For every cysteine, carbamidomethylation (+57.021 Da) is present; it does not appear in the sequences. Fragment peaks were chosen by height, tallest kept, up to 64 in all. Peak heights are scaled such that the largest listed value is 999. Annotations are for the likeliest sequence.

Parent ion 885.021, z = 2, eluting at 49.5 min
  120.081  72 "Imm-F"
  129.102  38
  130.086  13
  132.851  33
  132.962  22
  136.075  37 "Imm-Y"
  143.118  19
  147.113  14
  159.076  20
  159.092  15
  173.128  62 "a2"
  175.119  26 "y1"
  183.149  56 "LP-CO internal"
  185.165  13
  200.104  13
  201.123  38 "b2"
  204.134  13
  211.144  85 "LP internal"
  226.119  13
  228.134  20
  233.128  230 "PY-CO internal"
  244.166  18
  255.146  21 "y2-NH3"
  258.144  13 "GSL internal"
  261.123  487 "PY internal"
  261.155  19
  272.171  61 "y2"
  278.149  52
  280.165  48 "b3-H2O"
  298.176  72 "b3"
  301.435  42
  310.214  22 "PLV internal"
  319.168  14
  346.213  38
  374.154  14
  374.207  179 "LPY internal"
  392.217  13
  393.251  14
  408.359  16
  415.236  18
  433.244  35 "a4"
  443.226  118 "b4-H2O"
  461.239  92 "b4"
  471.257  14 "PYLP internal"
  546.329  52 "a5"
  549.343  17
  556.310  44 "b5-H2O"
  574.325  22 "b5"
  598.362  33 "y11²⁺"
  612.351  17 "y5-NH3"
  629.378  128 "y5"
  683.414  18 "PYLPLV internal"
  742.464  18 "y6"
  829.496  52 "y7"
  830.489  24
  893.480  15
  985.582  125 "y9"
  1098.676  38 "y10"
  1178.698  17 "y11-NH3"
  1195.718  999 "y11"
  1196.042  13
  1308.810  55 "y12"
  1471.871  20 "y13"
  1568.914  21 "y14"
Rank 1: SLPYLPLVGSLPFLPR, probability 0.99
PTMs: none
Elemental formula: C87H137N19O20
Share of listed intensity explained: 86%
Source protein: Steroid 17-alpha-hydroxylase/17,20 lyase (CYP17A1, Q95328)
Organism: Equus caballus
Neutral mass: 1768.027 Da

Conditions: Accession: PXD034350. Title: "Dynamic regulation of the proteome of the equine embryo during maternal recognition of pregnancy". The sample comes from Equus caballus. Peptides were produced with trypsin as the protease. Acquired on Q Exactive HF with HCD.